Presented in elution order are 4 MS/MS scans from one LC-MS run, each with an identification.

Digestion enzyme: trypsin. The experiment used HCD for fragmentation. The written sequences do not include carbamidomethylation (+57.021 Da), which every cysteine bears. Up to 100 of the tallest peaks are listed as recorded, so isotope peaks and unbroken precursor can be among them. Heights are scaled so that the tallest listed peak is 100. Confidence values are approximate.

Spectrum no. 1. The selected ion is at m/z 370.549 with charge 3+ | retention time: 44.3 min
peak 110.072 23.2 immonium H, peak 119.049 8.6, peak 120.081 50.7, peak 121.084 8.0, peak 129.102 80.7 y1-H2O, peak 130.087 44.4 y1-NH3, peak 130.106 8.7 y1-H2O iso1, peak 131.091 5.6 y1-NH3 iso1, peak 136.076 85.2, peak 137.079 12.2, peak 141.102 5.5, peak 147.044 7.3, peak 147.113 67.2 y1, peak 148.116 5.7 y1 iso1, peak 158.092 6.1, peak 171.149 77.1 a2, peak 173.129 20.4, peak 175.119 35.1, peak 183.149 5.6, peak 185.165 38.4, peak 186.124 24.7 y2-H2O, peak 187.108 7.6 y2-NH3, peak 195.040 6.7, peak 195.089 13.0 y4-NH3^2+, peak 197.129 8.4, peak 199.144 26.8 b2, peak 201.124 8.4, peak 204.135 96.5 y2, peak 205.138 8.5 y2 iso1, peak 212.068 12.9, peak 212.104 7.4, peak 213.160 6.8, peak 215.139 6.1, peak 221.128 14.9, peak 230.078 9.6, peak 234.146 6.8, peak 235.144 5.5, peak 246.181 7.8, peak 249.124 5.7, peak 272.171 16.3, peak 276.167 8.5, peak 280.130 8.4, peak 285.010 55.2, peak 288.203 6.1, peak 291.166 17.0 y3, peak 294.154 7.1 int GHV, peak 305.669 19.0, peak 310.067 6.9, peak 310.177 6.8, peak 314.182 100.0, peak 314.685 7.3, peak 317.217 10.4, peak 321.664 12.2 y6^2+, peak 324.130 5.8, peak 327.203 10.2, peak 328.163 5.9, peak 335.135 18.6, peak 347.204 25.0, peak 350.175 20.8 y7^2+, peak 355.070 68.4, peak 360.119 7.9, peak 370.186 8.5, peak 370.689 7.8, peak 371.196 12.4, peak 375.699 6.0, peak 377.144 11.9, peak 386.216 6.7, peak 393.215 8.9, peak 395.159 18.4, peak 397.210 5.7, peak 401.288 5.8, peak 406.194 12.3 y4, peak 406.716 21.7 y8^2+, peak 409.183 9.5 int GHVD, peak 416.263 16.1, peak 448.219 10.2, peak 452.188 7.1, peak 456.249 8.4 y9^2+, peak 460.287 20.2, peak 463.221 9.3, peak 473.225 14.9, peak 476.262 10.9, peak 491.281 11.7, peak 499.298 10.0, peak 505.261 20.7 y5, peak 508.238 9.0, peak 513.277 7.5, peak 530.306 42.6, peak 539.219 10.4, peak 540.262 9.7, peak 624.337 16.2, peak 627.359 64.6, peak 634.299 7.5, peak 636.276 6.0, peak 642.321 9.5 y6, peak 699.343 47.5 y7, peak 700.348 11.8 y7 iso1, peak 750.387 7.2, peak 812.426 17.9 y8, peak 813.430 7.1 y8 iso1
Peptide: VVVIGHVDSGK
Confidence: 99%
Alternative assignments: none close
Modified residues: none; Chemical formula: C49H84N14O15; Calculated mass: 1108.6241 Da; Cleavages seen: 9 of 10; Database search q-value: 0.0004; Species: Candida albicans; Specificity: one end was not made by the enzyme; Stretches of unproven order: none

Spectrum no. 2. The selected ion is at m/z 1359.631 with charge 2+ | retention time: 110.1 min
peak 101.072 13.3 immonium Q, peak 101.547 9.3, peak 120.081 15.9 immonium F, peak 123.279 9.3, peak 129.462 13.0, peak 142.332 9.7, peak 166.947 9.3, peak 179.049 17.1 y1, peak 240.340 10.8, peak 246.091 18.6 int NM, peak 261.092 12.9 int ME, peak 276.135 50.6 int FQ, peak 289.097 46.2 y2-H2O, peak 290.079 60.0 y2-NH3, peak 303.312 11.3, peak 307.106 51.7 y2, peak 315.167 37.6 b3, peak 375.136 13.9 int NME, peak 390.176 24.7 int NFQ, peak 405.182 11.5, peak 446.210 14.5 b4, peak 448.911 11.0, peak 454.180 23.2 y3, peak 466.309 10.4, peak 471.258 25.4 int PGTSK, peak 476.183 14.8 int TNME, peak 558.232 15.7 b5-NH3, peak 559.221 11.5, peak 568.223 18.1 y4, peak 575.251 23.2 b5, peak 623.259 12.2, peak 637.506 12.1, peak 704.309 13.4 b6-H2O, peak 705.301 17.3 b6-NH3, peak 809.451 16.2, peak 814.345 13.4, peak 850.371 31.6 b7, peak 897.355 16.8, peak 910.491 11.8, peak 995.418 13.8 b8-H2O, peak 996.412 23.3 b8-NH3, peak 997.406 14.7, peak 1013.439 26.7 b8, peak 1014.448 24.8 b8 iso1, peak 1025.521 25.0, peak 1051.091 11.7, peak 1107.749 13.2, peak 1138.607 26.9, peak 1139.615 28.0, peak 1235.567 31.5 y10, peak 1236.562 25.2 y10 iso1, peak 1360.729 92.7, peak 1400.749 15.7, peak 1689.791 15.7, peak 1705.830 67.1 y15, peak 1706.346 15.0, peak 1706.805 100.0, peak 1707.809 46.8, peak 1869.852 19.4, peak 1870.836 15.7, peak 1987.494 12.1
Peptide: VTNMEFQYPGTSKPQITDINFQC
Confidence: 90%
Alternative assignments: none close
Modified residues: only the fixed ones; Chemical formula: C119H180N30O39S2; Calculated mass: 2717.2465 Da; Cleavages seen: 10 of 22; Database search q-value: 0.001; Specificity: one end was not made by the enzyme; Stretches of unproven order: V1-N3, F6-Q7, P9-K13, P14-I19

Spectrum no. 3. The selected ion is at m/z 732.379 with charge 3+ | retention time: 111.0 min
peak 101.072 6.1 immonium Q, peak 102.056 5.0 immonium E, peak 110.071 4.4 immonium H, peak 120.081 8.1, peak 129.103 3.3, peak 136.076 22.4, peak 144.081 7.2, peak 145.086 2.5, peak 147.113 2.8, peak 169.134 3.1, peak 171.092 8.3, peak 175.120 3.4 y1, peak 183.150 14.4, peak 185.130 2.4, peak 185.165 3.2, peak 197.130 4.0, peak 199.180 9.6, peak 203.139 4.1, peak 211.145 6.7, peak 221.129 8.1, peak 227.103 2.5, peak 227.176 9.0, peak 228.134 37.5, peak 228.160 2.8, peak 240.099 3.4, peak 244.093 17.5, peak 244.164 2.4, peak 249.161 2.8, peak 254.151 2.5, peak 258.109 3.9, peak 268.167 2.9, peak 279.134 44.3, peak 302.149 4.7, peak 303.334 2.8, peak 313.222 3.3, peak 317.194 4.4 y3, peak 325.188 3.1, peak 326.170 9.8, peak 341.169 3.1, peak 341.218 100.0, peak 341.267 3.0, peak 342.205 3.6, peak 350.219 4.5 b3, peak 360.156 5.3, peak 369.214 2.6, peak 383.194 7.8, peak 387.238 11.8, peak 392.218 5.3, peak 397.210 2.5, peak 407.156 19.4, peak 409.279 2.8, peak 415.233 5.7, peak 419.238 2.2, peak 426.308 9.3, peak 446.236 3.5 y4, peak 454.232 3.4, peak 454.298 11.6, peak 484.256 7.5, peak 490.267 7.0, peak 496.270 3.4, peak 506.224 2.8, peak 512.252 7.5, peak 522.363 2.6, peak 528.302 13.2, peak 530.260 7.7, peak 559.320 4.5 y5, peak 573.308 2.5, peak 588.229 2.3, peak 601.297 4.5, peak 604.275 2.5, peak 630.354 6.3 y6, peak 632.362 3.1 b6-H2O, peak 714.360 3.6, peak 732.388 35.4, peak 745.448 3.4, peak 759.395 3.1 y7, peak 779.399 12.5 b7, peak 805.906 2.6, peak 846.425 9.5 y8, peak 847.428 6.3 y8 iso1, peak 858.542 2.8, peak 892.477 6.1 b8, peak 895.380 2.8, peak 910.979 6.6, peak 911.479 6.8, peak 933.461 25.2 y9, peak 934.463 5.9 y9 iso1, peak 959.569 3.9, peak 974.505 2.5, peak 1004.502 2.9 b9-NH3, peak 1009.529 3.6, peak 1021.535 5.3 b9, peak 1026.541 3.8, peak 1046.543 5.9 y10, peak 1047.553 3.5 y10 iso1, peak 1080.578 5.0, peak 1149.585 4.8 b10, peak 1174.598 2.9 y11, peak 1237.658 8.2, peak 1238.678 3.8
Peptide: VHLVSNELEQLSSEALEAAR
Confidence: 99%
Alternative assignments: none close
Modified residues: none; Chemical formula: C93H155N27O34; Calculated mass: 2194.1230 Da; Cleavages seen: 13 of 19; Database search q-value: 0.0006; Specificity: one end was not made by the enzyme; Stretches of unproven order: V1-L3, V4-E7

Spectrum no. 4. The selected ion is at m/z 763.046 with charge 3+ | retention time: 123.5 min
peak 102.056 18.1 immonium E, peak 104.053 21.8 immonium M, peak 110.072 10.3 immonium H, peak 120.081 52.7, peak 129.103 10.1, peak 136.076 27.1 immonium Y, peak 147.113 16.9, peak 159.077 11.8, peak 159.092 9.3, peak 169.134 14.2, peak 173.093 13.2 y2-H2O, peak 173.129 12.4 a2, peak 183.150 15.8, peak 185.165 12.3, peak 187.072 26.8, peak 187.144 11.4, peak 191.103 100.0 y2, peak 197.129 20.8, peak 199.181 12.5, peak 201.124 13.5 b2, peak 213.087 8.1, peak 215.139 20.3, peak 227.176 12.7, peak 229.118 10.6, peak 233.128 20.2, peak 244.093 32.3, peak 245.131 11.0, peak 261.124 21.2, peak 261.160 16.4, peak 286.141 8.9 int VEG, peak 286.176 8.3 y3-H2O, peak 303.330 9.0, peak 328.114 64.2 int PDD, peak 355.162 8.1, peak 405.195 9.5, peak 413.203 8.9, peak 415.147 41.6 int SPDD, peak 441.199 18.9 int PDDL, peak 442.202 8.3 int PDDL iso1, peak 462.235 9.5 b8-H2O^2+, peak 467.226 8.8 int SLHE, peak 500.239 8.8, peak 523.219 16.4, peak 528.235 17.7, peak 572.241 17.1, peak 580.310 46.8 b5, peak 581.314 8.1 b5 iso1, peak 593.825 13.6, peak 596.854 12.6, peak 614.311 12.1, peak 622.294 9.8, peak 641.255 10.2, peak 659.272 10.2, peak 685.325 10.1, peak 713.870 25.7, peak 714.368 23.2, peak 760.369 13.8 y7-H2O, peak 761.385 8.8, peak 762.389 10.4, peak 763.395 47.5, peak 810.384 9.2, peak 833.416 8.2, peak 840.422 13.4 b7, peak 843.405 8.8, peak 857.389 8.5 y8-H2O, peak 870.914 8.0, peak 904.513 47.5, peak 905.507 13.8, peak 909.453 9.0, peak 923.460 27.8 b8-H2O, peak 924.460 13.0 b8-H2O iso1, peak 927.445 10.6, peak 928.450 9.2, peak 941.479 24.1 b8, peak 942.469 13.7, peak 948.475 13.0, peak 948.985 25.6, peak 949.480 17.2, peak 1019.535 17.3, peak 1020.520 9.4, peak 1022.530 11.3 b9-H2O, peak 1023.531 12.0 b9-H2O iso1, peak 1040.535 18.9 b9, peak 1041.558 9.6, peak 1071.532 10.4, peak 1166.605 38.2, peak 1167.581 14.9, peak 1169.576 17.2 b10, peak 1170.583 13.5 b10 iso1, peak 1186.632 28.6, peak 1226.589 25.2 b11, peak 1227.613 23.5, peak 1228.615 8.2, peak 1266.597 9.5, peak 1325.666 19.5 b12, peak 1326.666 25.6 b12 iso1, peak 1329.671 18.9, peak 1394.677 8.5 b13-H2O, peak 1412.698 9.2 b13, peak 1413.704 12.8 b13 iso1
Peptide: LSLHEPYTVEGVSPDDLMLTA
Confidence: 99%
Alternative assignments: none close
Modified residues: none; Chemical formula: C101H159N23O35S; Calculated mass: 2286.1090 Da; Cleavages seen: 10 of 20; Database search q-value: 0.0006; Specificity: one end was not made by the enzyme; Stretches of unproven order: L1-S2, L3-E5, P6-Y7, P14-L19, T20-A21